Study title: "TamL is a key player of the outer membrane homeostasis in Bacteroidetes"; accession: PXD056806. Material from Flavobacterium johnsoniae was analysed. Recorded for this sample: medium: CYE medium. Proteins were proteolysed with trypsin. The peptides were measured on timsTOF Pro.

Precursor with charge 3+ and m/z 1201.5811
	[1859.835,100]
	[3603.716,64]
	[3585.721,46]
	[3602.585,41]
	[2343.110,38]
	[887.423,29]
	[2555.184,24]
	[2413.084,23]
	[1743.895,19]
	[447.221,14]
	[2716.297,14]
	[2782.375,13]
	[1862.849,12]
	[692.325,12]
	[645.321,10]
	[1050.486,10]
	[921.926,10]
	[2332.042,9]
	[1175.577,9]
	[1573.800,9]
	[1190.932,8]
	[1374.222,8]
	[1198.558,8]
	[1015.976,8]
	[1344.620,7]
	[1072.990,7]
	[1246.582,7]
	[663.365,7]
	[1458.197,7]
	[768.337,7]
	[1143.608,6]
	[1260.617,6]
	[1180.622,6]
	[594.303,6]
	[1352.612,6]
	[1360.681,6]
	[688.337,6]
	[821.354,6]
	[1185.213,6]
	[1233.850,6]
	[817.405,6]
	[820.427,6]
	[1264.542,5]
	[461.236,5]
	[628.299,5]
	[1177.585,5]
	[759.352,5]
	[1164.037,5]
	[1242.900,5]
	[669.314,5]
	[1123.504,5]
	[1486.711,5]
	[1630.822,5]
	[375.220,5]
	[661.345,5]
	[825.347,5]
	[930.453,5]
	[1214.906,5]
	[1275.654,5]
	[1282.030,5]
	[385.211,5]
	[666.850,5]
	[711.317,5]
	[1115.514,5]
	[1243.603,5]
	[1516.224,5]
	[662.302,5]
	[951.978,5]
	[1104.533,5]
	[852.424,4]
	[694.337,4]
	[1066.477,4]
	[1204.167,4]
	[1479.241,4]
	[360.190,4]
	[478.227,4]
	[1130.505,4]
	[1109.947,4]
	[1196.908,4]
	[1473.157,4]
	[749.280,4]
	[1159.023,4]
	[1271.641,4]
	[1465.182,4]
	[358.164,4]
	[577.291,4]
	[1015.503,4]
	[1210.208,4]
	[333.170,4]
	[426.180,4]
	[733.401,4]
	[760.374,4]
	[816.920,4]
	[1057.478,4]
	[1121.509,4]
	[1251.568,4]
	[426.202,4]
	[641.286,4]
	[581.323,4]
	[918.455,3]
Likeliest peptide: GATSASGLNQPLYVVDGIPIDNTQQGNAGMWGGADK - 90%
Modified residues: none; Elemental formula: C154H240N44O54S; Mass error: +3.0 ppm; Share of listed intensity explained: 32%; Taxon: Flavobacterium johnsoniae; Neutral mass: 3601.721 Da; Residues the ladder does not order: G1-L8, P11-Y13, P19-I20, D21-A28, G29-W31, G32-K36
Annotated peaks: 385.211 [int. VDGI], 447.221 [y5], 645.321 [b8], 759.352 [b9], 821.354 [y8], 825.347 [y16++], 887.423 [b10], 1072.990 [y21++], 1243.603 [b13-NH3], 1260.617 [b13], 1573.800 [b16], 1630.822 [b17], 1743.895 [b18], 1859.835 [y18], 2343.110 [y23], 2716.297 [y26], 2782.375 [b28]
Probable second peptide in the scan: TAAAYVDPNFPENNSDPVNNVTVAWDAAATNEVK [z=3] - 478.227 [b5], 692.325 [b7], 918.455 [y9], 1050.486 [b10], 1104.533 [y10], 1175.577 [y11]